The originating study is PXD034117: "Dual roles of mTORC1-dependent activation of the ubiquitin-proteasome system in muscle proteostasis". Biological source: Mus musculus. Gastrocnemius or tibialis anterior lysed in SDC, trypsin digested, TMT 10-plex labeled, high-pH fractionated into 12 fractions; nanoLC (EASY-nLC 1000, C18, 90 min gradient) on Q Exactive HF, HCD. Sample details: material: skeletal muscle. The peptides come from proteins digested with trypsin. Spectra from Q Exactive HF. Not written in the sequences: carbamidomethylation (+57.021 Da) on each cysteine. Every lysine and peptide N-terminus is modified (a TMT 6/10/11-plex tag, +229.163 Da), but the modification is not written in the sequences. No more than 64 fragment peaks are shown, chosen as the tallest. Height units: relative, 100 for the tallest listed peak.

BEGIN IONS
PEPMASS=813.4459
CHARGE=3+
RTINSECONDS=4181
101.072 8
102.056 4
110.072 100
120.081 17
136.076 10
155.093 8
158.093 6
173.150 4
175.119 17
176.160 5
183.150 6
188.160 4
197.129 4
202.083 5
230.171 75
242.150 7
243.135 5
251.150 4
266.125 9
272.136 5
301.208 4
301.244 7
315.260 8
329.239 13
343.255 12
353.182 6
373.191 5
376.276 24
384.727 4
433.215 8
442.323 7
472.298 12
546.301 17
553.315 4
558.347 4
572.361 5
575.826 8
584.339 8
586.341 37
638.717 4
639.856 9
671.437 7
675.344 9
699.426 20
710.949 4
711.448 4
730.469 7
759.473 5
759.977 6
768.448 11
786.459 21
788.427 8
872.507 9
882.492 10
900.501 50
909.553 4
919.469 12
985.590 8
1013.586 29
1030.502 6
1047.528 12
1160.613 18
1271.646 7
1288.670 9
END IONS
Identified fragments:
y1 +R	175.119
y4 +GSN	433.215
y5 +L	546.301
y6 +E	675.344
y7 +L	788.427
y8 +M	919.469
y9 +Q	1047.528
y10 +L	1160.613
y11 +Q	1288.670
b1 +I	343.255
b2 +E	472.298
b3 +N	586.341
b4 +I	699.426
b5 +S	786.459
b6 +N	900.501
b7 +L	1013.586
b8 2+ +H	575.826
b9 2+ +Q	639.856
b13 2+	882.492
y1-NH3	158.093
y2-NH3	272.136
y9-NH3	1030.502
y11-NH3	1271.646
b5-H2O	768.448
a1	315.260
a3	558.347
a6	872.507
a7	985.590
internal-SN	202.083
internal-QL	242.150
internal-LE	243.135
internal-LH	251.150
internal-HQ	266.125
internal-LQM	373.191
imm. Q	101.072
imm. E	102.056
imm. H	110.072
whole tag	230.171
Rank 1: IENISNLHQLQMLELGSNR [0.99]
Elemental formula: C101[13C]4H177N30[15N]O33S
Precursor mass error: +8.5 ppm
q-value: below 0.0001
Protein: Protein phosphatase 1 regulatory subunit 7 (Ppp1r7, Q3UM45)
Protein positions: 180-198
Organism: Mus musculus
Residues whose order the peaks leave open: G16-N18